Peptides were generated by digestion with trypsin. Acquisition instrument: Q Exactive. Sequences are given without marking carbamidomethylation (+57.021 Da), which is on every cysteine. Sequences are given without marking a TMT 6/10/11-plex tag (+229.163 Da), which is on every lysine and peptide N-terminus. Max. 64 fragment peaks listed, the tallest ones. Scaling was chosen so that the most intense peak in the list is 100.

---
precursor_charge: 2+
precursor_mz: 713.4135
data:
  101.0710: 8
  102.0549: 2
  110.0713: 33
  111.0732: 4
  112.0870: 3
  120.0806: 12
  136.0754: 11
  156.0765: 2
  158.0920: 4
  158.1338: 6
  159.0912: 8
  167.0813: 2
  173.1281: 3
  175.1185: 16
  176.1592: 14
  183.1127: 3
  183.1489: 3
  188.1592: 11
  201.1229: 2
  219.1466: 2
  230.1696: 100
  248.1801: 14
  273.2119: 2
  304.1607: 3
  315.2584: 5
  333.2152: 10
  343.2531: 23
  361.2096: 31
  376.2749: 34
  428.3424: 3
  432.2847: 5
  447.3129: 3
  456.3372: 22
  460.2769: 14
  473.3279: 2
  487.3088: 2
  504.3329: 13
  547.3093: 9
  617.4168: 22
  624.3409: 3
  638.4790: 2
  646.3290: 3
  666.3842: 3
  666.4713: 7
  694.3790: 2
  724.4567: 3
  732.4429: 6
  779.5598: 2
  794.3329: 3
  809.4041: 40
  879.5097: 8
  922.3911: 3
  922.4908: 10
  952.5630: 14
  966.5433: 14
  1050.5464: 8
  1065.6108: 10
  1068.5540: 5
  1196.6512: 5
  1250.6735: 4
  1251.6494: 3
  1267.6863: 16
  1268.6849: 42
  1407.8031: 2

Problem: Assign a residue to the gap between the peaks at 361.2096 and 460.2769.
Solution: The separation is 99.0673, consistent with valine (V) at residue mass 99.0684.

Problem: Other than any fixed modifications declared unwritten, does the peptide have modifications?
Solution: Modifications to report: none.

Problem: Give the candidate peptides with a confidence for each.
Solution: MVSFDIQK
Est. probability: 0.99
Not ruled out: none in contention

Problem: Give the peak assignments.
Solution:
ion	m/z
imm. Q	101.0710
imm. F	120.0806
cleaved tag	230.1696
a1	333.2152
b1	361.2096
y1	376.2749
a2	432.2847
b2	460.2769
y2-NH3	487.3088
y2	504.3329
b3	547.3093
y3	617.4168
a4	666.3842
b4	694.3790
y4	732.4429
b5	809.4041
y5	879.5097
b6	922.4908
y6	966.5433
b7	1050.5464
y7	1065.6108

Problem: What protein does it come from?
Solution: CSD domain-containing protein (NEMVEDRAFT_v1g105520, A7S5I4), residues 416 to 423.

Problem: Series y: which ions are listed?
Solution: y1, y2, y3, y4, y5, y6 and y7.

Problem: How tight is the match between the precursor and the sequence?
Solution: The mass error is +1.5 ppm, as the calculated m/z is 713.4124.

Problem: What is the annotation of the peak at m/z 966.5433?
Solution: Assignment for m/z 966.5433: y6, i.e. the last 6 residues (SFDIQK), charge 1+.